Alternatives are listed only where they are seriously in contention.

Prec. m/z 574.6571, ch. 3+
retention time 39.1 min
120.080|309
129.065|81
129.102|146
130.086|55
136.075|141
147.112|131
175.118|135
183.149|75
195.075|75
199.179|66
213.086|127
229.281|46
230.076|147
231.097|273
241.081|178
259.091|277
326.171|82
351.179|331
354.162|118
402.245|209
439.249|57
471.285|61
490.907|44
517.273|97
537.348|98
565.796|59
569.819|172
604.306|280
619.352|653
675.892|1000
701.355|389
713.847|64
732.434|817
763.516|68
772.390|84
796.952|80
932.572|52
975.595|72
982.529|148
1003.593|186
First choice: EEIIVRPIAPSDLNR
P(correct): 99%
Molecular formula: C75H128N22O24; Theoretical neutral mass: 1720.9472 Da; Mass error: +1.3 ppm; Backbone bonds with an ion: 12 of 14; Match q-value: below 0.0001; Taxon: Caenorhabditis elegans; Precursor neutral mass: 1720.949 Da; Residues whose order the peaks leave open: P7-I8, L13-N14
Explained peaks: 175.12 -> y1; 231.10 -> a2; 241.08 -> b2-H2O; 259.09 -> b2; 351.18 -> y6 2+; 354.16 -> b3-H2O; 402.25 -> y3; 517.27 -> y4; 569.82 -> y10 2+; 604.31 -> y5; 619.35 -> y11 2+; 675.89 -> y12 2+; 701.36 -> y6; 732.43 -> y13 2+; 772.39 -> y7; 796.95 -> y14 2+; 982.53 -> y9; 1003.59 -> b9-H2O

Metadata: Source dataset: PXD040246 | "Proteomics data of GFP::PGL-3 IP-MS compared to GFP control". Species sampled: Caenorhabditis elegans. The sample: material: embryos; treatment: heat stress (26 °C); extract: GFP-Trap immunoprecipitation. Cleavage enzyme: trypsin. Acquired on Orbitrap Exploris 480 with HCD.